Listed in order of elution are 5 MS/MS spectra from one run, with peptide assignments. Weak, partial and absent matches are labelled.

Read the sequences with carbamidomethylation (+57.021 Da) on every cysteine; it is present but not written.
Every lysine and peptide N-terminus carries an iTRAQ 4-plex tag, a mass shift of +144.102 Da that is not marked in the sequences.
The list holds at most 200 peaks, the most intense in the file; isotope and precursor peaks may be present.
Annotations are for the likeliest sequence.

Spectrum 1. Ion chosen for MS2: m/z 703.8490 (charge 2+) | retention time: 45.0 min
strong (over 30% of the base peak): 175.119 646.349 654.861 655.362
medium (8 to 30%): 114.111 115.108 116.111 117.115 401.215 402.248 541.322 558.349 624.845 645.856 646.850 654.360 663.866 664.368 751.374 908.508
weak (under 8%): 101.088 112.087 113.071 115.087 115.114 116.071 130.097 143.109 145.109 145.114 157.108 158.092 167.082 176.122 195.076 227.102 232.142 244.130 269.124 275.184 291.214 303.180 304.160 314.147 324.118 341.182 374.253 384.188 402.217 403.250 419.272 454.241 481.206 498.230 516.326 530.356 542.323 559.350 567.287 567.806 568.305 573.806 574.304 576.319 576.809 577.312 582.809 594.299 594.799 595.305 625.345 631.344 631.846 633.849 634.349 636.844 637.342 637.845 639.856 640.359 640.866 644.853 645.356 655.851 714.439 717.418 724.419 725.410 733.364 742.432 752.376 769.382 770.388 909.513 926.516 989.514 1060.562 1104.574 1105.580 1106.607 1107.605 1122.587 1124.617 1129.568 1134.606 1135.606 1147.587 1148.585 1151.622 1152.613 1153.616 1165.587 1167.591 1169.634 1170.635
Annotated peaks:
- 175.119: y1+
- 304.160: y2+
- 401.215: y3+
- 232.142: b1+
- 303.180: b2+
- 402.248: b3+
- 558.349: b4+
- 742.432: b6+
- 157.108: y1-H2O+
- 158.092: y1-NH3+
- 384.188: y3-NH3+
- 567.287: y5-H3PO4+
- 751.374: y7-H3PO4+
- 454.241: y8-H3PO4++
- 541.322: b4-NH3+
- 724.419: b6-H2O+
- 725.410: b6-NH3+
- 908.508: b8-H3PO4+
- 1134.606: b10-H3PO4+
- 567.806: b10-H3PO4++
- 275.184: a2+
- 374.253: a3+
- 530.356: a4+
- 714.439: a6+
- 654.861: parent-H3PO4++
- 227.102: internal PE
- 112.087: R-NH3 immonium
- 145.109: whole tag
- 114.111: tag reporter
- 115.108: tag reporter
- 115.114: tag reporter
- 116.111: tag reporter
- 117.115: tag reporter
- 176.122: y1+ iso1
- 402.217: y3+ iso1
- 403.250: b3+ iso1
- 542.323: b4-NH3+ iso1
- 559.350: b4+ iso1
- 568.305: b10-H3PO4++ iso1
- 655.362: parent-H3PO4++ iso1
- 752.376: y7-H3PO4+ iso1
- 909.513: b8-H3PO4+ iso1
- 1135.606: b10-H3PO4+ iso1
Candidate: SAVRPSPS(+79.97)PER
Chance of being right: 99%
Bonds covered: 8 of 10
Source protein: Serine/arginine repetitive matrix protein 2 (Srrm2, Q8BTI8)
Species: Mus musculus

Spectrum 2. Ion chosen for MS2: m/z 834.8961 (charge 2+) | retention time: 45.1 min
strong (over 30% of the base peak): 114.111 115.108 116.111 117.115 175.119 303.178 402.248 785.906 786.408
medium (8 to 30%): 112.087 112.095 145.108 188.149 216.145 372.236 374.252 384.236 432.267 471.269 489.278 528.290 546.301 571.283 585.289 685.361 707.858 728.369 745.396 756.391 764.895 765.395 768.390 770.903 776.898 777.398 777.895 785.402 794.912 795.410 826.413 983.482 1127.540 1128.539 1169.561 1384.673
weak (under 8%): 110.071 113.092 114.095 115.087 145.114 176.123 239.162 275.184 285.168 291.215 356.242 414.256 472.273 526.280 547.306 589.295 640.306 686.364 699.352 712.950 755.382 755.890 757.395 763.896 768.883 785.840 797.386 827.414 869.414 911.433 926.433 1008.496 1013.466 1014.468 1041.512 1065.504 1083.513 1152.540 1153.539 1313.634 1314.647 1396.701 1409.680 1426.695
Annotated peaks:
- 175.119: y1+
- 432.267: y3+
- 745.396: y6+
- 216.145: b1+
- 303.178: b2+
- 402.248: b3+
- 489.278: b4+
- 546.301: b5+
- 414.256: y3-H2O+
- 728.369: y6-NH3+
- 1169.561: y11-H3PO4+
- 585.289: y11-H3PO4++
- 285.168: b2-H2O+
- 384.236: b3-H2O+
- 471.269: b4-H2O+
- 528.290: b5-H2O+
- 826.413: b8-H3PO4+
- 1396.701: b13-H3PO4+
- 188.149: a1+
- 275.184: a2+
- 374.252: a3+
- 785.906: parent-H3PO4++
- 571.283: internal PSETR
- 112.087: R-NH3 immonium
- 145.108: whole tag
- 114.111: tag reporter
- 115.108: tag reporter
- 116.111: tag reporter
- 117.115: tag reporter
- 113.092: R-NH3 immonium iso1
- 176.123: y1+ iso1
- 472.273: b4-H2O+ iso1
- 547.306: b5+ iso1
- 786.408: parent-H3PO4++ iso1
- 827.414: b8-H3PO4+ iso1
Candidate: ASVSGPNS(+79.97)PSETRR
Chance of being right: 99%
Bonds covered: 8 of 13
Source protein: E3 ubiquitin-protein ligase Midline-1 (Mid1, O70583)
Species: Mus musculus

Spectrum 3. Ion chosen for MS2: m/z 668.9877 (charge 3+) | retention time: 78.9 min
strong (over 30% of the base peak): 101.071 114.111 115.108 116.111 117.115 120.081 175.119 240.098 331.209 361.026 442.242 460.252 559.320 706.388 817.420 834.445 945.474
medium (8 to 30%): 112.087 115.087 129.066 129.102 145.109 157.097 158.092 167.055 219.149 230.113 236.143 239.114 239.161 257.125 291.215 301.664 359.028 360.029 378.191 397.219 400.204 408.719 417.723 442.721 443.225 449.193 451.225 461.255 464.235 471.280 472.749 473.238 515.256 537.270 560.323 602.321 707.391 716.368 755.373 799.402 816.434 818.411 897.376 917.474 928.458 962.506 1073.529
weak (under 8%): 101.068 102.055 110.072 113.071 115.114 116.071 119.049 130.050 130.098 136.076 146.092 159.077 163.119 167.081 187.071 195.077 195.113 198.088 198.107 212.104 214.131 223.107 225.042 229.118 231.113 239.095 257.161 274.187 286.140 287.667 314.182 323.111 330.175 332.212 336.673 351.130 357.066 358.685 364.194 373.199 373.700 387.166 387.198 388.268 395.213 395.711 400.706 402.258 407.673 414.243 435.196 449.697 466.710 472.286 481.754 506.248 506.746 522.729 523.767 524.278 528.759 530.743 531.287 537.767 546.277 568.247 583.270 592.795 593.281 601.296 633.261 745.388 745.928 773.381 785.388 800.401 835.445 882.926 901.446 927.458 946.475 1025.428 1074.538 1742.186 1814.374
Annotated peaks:
- 175.119: y1+
- 274.187: y2+
- 331.209: y3+
- 460.252: y4+
- 559.320: y5+
- 706.388: y6+
- 834.445: y7+
- 417.723: y7++
- 962.506: y8+
- 481.754: y8++
- 402.258: b2+
- 407.673: b6++
- 158.092: y1-NH3+
- 257.161: y2-NH3+
- 314.182: y3-NH3+
- 442.242: y4-H2O+
- 443.225: y4-NH3+
- 816.434: y7-H2O+
- 408.719: y7-H2O++
- 472.749: y8-H2O++
- 471.280: b3-H3PO4+
- 236.143: b3-H3PO4++
- 602.321: b4-H3PO4+
- 301.664: b4-H3PO4++
- 330.175: b5-H3PO4++
- 716.368: b6-H3PO4+
- 358.685: b6-H3PO4++
- 897.376: b7-H2O+
- 449.193: b7-H2O++
- 945.474: b8-H3PO4+
- 1025.428: b8-H2O+
- 473.238: b8-H3PO4++
- 1073.529: b9-H3PO4+
- 537.270: b9-H3PO4++
- 601.296: b10-H3PO4++
- 129.102: internal GV-CO
- 157.097: internal GV
- 159.077: internal GT
- 187.071: internal EG
- 212.104: internal TQ-H2O
- 229.118: internal VE
- 230.113: internal TQ
- 257.125: internal QQ
- 286.140: internal VEG
- 101.071: Q immonium
- 102.055: E immonium
- 112.087: R-NH3 immonium
- 120.081: F immonium
- 145.109: whole tag
- 114.111: tag reporter
- 115.108: tag reporter
- 115.114: tag reporter
- 116.111: tag reporter
- 117.115: tag reporter
- 332.212: y3+ iso1
- 449.697: b7-H2O++ iso1
- 461.255: y4+ iso1
- 472.286: b3-H3PO4+ iso1
- 537.767: b9-H3PO4++ iso1
- 560.323: y5+ iso1
- 707.391: y6+ iso1
- 835.445: y7+ iso1
- 946.475: b8-H3PO4+ iso1
- 1074.538: b9-H3PO4+ iso1
Candidate: RTS(+79.97)MGGTQQQFVEGVR
Chance of being right: 80%
Runners-up: RT(+79.97)SMGGTQQQFVEGVR, probability 20%
The site of the modification is ambiguous.
Source protein: Catenin beta-1 (Ctnnb1, Q02248)
Species: Mus musculus

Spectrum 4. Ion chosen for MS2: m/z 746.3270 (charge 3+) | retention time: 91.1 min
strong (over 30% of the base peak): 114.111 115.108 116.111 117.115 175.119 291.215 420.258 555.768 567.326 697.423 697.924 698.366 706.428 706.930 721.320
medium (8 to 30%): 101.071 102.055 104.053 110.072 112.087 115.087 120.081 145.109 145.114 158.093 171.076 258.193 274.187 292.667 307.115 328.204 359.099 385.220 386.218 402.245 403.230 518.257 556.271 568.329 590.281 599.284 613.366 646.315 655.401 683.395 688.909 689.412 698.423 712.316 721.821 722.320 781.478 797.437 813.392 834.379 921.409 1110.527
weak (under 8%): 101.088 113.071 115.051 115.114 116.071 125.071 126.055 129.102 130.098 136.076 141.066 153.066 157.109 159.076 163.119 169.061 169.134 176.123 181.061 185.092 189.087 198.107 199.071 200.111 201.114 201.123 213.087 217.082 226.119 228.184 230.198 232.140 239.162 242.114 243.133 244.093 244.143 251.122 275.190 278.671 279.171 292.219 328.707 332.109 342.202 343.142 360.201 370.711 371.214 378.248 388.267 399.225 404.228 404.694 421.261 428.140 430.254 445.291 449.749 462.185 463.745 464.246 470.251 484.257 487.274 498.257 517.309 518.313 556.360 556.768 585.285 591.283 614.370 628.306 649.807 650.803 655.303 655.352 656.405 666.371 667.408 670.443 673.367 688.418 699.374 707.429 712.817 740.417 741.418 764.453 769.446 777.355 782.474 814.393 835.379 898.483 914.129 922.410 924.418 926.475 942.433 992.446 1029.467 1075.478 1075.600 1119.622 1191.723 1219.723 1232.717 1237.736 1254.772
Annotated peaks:
- 291.215: y1+
- 420.258: y2+
- 567.326: y3+
- 698.366: y4+
- 813.392: y5+
- 942.433: y6+
- 1029.467: y7+
- 430.254: b2+
- 487.274: b3+
- 244.143: b3++
- 292.667: b4++
- 683.395: b5+
- 342.202: b5++
- 740.417: b6+
- 370.711: b6++
- 797.437: b7+
- 399.225: b7++
- 926.475: b8+
- 463.745: b8++
- 274.187: y1-NH3+
- 402.245: y2-H2O+
- 403.230: y2-NH3+
- 924.418: y6-H2O+
- 470.251: b3-NH3+
- 666.371: b5-NH3+
- 1075.478: b9-H2O+
- 498.257: b9-H3PO4++
- 1110.527: b10-H3PO4+
- 555.768: b10-H3PO4++
- 599.284: b11-H3PO4++
- 721.320: b13-H3PO4++
- 655.401: a5+
- 769.446: a7+
- 898.483: a8+
- 115.051: internal GG
- 189.087: internal SE-CO
- 199.071: internal SE-H2O
- 217.082: internal SE
- 244.093: internal GGE
- 332.109: internal DSE
- 102.055: E immonium
- 104.053: M immonium
- 112.087: R-NH3 immonium
- 120.081: F immonium
- 145.109: whole tag
- 114.111: tag reporter
- 115.108: tag reporter
- 115.114: tag reporter
- 116.111: tag reporter
- 117.115: tag reporter
- 275.190: y1-NH3+ iso1
- 292.219: y1+ iso1
- 371.214: b6++ iso1
- 421.261: y2+ iso1
- 464.246: b8++ iso1
- 556.271: b10-H3PO4++ iso1
- 556.768: b10-H3PO4++ iso2
- 568.329: y3+ iso1
- 656.405: a5+ iso1
- 699.374: y4+ iso1
- 721.821: b13-H3PO4++ iso1
- 722.320: b13-H3PO4++ iso2
- 741.418: b6+ iso1
- 814.393: y5+ iso1
Candidate: REGPVGGES(+79.97)DSEDMFEK
Chance of being right: 99%
Bonds covered: 14 of 16
Source protein: Microtubule cross-linking factor 1 (Mtcl1, Q3UHU5)
Species: Mus musculus

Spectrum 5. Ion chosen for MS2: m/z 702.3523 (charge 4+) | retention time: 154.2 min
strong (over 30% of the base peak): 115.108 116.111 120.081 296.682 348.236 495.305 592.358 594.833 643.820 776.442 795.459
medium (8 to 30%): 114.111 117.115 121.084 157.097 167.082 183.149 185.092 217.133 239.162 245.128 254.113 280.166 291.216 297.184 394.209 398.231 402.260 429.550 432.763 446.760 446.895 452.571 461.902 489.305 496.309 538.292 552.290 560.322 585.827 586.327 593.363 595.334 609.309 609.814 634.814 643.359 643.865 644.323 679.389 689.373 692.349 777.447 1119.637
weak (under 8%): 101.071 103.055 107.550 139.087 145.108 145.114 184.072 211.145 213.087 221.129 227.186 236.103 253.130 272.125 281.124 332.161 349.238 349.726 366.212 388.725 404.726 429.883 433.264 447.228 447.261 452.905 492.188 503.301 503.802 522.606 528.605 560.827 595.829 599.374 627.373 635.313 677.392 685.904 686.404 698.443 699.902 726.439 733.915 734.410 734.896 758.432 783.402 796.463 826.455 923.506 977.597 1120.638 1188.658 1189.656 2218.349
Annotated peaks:
- 291.216: y1+
- 348.236: y2+
- 495.305: y3+
- 592.358: y4+
- 296.682: y4++
- 679.389: y5+
- 776.442: y6+
- 388.725: y6++
- 923.506: y7+
- 402.260: b2+
- 627.373: b5+
- 726.439: b6+
- 552.290: b9++
- 609.309: b10++
- 758.432: y6-H2O+
- 795.459: b7-H3PO4+
- 398.231: b7-H3PO4++
- 446.760: b8-H3PO4++
- 503.301: b9-H3PO4++
- 1119.637: b10-H3PO4+
- 560.322: b10-H3PO4++
- 643.820: b11-H3PO4++
- 692.349: b12-H3PO4++
- 599.374: a5+
- 698.443: a6+
- 157.097: internal PS-CO
- 167.082: internal PS-H2O
- 183.149: internal PL-CO
- 185.092: internal PS
- 211.145: internal PL
- 217.133: internal FP-CO
- 245.128: internal FP
- 332.161: internal FPS
- 492.188: internal S(+79.97)PLN
- 120.081: F immonium
- 145.108: whole tag
- 114.111: tag reporter
- 115.108: tag reporter
- 116.111: tag reporter
- 117.115: tag reporter
- 121.084: F immonium iso1
- 297.184: y4++ iso1
- 349.238: y2+ iso1
- 447.261: b8-H3PO4++ iso1
- 496.309: y3+ iso1
- 503.802: b9-H3PO4++ iso1
- 560.827: b10-H3PO4++ iso1
- 593.363: y4+ iso1
- 609.814: b10++ iso1
- 644.323: b11-H3PO4++ iso1
- 777.447: y6+ iso1
- 796.463: b7-H3PO4+ iso1
- 1120.638: b10-H3PO4+ iso1
Candidate: TRPGAVS(+79.97)PLNS(+79.97)PLSTTFPSPFGK
Chance of being right: 99%
Bonds covered: 12 of 22
Source protein: Triple functional domain protein (Trio, Q0KL02)
Species: Mus musculus

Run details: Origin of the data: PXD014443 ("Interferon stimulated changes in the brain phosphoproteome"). The biological source of the sample is Mus musculus. Sample conditions: material: primary astrocytes; extract: singly phosphorylated peptides; fraction: 2. Enzyme used for proteolysis: trypsin. MS/MS acquired on Q Exactive.